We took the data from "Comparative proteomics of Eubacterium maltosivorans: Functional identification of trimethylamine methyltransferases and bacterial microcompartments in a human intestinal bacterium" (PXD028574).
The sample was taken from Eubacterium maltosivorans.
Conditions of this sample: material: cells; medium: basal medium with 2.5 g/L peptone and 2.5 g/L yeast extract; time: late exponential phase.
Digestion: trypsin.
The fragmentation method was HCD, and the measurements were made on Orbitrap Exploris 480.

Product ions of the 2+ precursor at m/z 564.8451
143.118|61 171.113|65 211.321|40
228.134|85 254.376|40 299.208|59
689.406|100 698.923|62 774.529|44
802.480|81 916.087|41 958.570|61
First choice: VAGVIAMGAVLK (probable)
Mods: none
Elemental formula: C51H93N13O13S
Theoretical neutral mass: 1127.6737 Da
Matched intensity: 61%
Bonds covered: 4 of 11
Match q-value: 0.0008
Organism: Eubacterium maltosivorans
Neutral mass: 1127.676 Da
Order not fixed by the main ion series: V1-A2, A6-K12
Assignments: 689.406 (y(7)), 802.480 (y(8)), 958.570 (y(10)), 171.113 (b(2)), 228.134 (b(3)), 143.118 (a(2))